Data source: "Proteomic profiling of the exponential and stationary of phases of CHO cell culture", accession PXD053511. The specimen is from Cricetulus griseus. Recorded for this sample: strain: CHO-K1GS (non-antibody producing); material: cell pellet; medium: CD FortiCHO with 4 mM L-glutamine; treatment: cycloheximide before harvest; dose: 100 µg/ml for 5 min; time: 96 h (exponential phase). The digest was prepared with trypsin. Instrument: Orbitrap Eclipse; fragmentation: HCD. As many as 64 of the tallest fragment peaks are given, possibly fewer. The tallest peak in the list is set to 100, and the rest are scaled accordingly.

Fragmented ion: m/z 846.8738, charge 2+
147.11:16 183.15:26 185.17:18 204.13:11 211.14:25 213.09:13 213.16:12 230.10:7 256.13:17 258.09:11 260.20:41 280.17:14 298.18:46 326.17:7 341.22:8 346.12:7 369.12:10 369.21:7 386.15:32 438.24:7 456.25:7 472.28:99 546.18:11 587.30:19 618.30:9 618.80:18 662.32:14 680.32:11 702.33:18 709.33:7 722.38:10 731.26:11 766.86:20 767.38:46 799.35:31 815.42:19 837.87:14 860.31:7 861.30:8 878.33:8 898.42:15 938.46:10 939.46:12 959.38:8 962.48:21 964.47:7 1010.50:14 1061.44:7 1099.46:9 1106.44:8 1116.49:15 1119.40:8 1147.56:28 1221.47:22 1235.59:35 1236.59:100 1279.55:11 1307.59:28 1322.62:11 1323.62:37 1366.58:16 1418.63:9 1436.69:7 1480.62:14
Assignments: y1 = 147.11, internal DP = 213.09, a2 = 230.10, b2 = 258.09, y2 = 260.20, internal PDL = 326.17, internal QC[Carbamidomethyl]G = 346.12, b3-NH3 = 369.12, b3 = 386.15, y4 = 472.28, b4 = 546.18, y5 = 587.30, y6 = 702.33, y12-H2O 2+ = 709.33, b6 = 731.26, y13 2+ = 766.86, y7 = 815.42, parent-H2O 2+ = 837.87, b7-NH3 = 861.30, b7 = 878.33, y8 = 962.48, b9 = 1106.44, y10 = 1147.56, b10 = 1221.47, y11 = 1307.59, y12-NH3 = 1418.63
Candidate sequences:
1. C[Carbamidomethyl]PQC[Carbamidomethyl]GQFLDDPDLK (near certain)
PTMs: carbamidomethylation on C1 and carbamidomethylation on C4
Calculated monoisotopic mass: 1691.7283 Da
Precursor error: +2.8 ppm
Intensity explained: 42%
Bond coverage: 11 of 13
Order taken from the database: G5-Q6, P11-D12
Looks chimeric with: SAPLSPEASEGGGSFLGK, charge 2, m/z 845.92; its peaks: y2 = 204.13, b3 = 256.13, b4 = 369.21, b5 = 456.25, y8 = 722.38, y10 = 938.46, y13 = 1235.59, y14 = 1322.62